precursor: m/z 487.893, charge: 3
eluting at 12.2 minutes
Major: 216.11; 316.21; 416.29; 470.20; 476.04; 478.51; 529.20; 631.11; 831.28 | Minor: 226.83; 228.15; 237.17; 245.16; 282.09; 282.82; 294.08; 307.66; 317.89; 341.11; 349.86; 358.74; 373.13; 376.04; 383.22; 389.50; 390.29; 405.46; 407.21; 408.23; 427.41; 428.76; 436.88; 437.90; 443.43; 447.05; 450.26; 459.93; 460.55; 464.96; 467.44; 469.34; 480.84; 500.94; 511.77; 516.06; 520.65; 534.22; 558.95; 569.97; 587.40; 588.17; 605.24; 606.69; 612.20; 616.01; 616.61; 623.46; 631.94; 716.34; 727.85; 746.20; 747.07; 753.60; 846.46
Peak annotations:
y4	534.22
y5 +P	631.11
y5++	316.21
y6 +D	746.20
b2 +SK	216.11
b5++ +DQQ	294.08
b6 +E	716.34
b6++	358.74
b7 +D	831.28
b7++	416.29
b8++ +P	464.96
b9++ +E	529.20
y5 isotope	631.94
y6 isotope	747.07
Proposed peptide: SKDQQEDPEVMR
Chance of being right: 99%
Modified residues: none
Theoretical neutral mass: 1460.6566 Da
Explained intensity: 35%
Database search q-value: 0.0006
Neutral mass: 1460.657 Da
Residues the ladder does not order: S1-K2, D3-Q5, V10-R12

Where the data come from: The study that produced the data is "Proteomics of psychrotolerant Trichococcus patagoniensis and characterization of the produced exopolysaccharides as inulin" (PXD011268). Organism of origin: Trichococcus patagoniensis. Sample details: strain: DSM 18806T; material: cells; treatment: growth at 0 °C; extract: French press lysate, in-gel tryptic digest; fraction: gel slice d. The proteins underwent trypsin digestion. The measurements used LTQ Orbitrap as the mass spectrometer and CID for fragmentation. The fragment scans are low resolution (about ±0.5 m/z).